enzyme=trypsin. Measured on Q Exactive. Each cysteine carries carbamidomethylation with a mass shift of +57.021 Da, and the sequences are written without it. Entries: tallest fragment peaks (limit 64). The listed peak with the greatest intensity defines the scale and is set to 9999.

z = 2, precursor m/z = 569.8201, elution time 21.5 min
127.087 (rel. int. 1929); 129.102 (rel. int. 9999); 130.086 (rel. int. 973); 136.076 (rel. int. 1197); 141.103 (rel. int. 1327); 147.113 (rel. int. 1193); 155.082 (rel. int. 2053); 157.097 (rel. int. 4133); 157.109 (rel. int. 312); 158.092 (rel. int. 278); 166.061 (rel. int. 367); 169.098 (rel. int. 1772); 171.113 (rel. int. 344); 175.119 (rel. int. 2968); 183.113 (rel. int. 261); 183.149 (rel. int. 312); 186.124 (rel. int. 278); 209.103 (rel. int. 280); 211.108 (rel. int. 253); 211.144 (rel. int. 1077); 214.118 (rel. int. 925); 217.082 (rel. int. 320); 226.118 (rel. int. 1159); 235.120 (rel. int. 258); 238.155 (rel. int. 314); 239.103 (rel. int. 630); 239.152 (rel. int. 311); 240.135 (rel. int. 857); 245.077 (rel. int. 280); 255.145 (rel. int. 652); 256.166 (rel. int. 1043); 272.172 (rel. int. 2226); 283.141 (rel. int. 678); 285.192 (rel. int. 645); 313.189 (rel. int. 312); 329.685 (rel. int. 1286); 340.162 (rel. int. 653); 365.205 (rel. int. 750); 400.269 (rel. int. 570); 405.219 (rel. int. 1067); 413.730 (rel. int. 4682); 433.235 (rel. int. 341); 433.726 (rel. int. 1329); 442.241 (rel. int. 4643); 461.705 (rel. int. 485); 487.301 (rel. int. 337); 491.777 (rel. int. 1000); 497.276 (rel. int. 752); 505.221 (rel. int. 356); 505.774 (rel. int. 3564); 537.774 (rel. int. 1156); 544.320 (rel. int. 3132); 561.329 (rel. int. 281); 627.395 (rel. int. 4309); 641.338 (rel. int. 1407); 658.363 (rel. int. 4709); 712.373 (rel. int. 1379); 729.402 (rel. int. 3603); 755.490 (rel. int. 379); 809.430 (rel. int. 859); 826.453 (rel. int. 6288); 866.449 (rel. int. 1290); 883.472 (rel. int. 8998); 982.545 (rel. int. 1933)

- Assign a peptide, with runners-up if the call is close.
  - GVVGPANGSKPR, firm, 99%

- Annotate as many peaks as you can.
  127.087: GP-28 internal | 129.102: a2 | 141.103: PA-28 internal | 155.082: GP internal | 157.097: b2 | 157.109: y1-18 | 158.092: y1-17 | 169.098: PA internal | 175.119: y1 | 226.118: GPA internal | 238.155: b3-18 | 255.145: y2-17 | 256.166: b3 | 272.172: y2 | 283.141: PAN internal | 285.192: a4 | 313.189: b4 | 329.685: y6^2 | 340.162: GPAN internal | 365.205: y7^2 | 400.269: y3 | 405.219: y8-17^2 | 413.730: y8^2 | 433.235: y9-18^2 | 433.726: y9-17^2 | 442.241: y9^2 | 487.301: y4 | 491.777: y10^2 | 544.320: y5 | 641.338: y6-17 | 658.363: y6 | 712.373: y7-17 | 729.402: y7 | 809.430: y8-17 | 826.453: y8 | 866.449: y9-17 | 883.472: y9 | 982.545: y10